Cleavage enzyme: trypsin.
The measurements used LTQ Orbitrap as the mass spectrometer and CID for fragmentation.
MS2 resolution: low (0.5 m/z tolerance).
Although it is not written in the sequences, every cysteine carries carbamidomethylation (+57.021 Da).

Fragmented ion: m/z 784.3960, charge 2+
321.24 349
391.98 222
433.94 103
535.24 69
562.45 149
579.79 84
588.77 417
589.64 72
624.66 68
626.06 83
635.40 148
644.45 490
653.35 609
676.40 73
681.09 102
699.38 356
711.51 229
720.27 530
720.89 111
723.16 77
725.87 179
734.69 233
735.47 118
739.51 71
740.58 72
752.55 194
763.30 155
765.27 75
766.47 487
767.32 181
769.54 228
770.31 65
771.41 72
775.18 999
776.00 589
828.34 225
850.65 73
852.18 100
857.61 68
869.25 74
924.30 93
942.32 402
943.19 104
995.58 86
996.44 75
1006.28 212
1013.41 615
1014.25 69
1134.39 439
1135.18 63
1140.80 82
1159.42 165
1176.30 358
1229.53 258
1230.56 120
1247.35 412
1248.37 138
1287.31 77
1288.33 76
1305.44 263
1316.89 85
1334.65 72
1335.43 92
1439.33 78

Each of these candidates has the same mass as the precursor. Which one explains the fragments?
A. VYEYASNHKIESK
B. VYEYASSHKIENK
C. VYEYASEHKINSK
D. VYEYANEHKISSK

D, i.e. VYEYANEHKISSK. Tally of matched b and y ions: 11 for A, 11 for B, 12 for C and 22 for D.

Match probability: 0.99
Peak identities: 321.24 = y3, 433.94 = y4, 562.45 = y5, 699.38 = y6, 828.34 = y7, 942.32 = y8, 1013.41 = y9, 1176.30 = y10, 588.77 = y10^2, 1305.44 = y11, 653.35 = y11^2, 734.69 = y12^2, 391.98 = b3, 626.06 = b5, 869.25 = b7, 1006.28 = b8, 1134.39 = b9, 1247.35 = b10, 1334.65 = b11, 924.30 = y8-18, 1159.42 = y10-17, 579.79 = y10-18^2, 1287.31 = y11-18, 725.87 = y12-18^2, 723.16 = b6-17, 852.18 = b7-17, 1229.53 = b10-18, 775.18 = precursor-18^2, 943.19 = y8+i, 1014.25 = y9+i, 1230.56 = b10-18+i, 1248.37 = b10+i, 1288.33 = y11-18+i